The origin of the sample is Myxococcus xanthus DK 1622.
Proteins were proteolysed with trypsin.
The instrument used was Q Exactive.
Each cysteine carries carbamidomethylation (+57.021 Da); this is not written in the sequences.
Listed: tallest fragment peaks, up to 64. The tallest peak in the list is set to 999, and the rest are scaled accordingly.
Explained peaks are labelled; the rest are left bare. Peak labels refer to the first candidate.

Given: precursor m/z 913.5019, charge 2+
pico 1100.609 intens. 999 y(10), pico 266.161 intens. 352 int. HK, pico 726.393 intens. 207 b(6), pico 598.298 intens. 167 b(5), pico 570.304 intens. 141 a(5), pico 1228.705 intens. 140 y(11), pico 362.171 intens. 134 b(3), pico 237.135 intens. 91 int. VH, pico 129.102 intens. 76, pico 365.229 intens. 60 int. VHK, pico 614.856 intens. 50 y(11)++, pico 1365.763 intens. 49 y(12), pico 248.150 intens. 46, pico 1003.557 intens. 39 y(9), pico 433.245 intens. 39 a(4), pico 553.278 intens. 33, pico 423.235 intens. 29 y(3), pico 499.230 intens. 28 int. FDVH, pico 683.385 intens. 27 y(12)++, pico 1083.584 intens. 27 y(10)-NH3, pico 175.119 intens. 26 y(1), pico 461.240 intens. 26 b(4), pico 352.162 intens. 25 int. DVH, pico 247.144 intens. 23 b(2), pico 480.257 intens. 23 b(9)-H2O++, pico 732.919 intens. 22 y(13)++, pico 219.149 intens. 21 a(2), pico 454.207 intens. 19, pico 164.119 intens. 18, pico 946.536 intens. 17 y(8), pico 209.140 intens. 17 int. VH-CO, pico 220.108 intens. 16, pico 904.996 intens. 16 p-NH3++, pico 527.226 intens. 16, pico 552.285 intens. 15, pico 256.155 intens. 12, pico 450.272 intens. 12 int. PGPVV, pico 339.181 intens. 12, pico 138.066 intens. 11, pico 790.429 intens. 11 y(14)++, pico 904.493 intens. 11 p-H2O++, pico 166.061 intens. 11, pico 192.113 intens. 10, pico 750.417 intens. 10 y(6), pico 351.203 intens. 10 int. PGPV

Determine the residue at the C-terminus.
It is arginine (R).

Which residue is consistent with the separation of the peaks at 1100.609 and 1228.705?
Peak-to-peak difference 128.096; matches lysine (K), residue mass 128.095.

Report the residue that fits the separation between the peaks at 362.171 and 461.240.
That is a gap of 99.069, so it matches valine (V) (residue mass 99.068).

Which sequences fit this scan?
VFDVHKPGPVVVETFR, probability 0.99

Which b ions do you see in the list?
b2, b3, b4, b5 and b6.

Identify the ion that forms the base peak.
That peak, m/z 1100.609, is y(10): the last 10 residues (PGPVVVETFR), charge 1+.